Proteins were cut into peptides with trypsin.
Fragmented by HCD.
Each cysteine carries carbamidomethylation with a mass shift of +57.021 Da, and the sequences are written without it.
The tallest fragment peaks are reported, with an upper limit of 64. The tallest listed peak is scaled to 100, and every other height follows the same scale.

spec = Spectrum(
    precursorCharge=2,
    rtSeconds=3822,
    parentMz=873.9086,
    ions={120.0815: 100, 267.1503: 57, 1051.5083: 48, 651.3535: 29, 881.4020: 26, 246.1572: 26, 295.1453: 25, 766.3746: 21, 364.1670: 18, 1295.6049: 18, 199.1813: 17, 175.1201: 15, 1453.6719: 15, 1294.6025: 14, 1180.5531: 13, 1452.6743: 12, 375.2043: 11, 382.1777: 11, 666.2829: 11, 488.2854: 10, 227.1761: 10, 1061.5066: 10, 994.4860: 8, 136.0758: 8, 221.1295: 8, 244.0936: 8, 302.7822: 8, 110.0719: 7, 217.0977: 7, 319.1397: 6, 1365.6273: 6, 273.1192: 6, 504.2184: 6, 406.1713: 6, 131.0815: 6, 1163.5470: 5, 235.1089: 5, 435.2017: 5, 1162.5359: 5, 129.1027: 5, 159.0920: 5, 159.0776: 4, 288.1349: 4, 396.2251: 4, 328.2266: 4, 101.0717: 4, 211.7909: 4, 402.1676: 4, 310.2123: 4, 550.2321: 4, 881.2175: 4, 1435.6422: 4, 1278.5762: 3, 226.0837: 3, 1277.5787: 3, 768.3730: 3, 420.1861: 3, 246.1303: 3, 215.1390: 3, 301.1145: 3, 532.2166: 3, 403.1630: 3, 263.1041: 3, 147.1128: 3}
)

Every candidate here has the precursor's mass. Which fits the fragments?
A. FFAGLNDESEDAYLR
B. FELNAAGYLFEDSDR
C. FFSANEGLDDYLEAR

Option C. Tally of matched b and y ions: 4 for A, 2 for B and 15 for C.

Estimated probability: 99%
Explained peaks:
| m/z | ion |
|---|---|
| 120.08 | immonium F |
| 267.15 | a2 |
| 1051.51 | y9 |
| 651.35 | y5 |
| 881.40 | y7 |
| 246.16 | y2 |
| 295.15 | b2 |
| 766.37 | y6 |
| 364.17 | b3-H2O |
| 1295.60 | y11 M+1 |
| 175.12 | y1 |
| 1453.67 | y13 M+1 |
| 1294.60 | y11 |
| 1180.55 | y10 |
| 1452.67 | y13 |
| 375.20 | y3 |
| 382.18 | b3 |
| 488.29 | y4 |
| 994.49 | y8 |
| 136.08 | immonium Y |
| 244.09 | NE internal |
| 217.10 | FS-H2O internal |
| 1365.63 | y12 |
| 273.12 | SAN internal |
| 131.08 | SA-CO internal |
| 1163.55 | y10-H2O M+1 |
| 235.11 | FS internal |
| 435.20 | b4-H2O |
| 1162.54 | y10-H2O |
| 159.08 | SA internal |
| 550.23 | b5-NH3 |
| 1435.64 | y13-NH3 |
| 1278.58 | y11-NH3 M+1 |
| 226.08 | NE-H2O internal |
| 1277.58 | y11-NH3 |
| 420.19 | FSAN internal |
| 301.11 | NEG internal |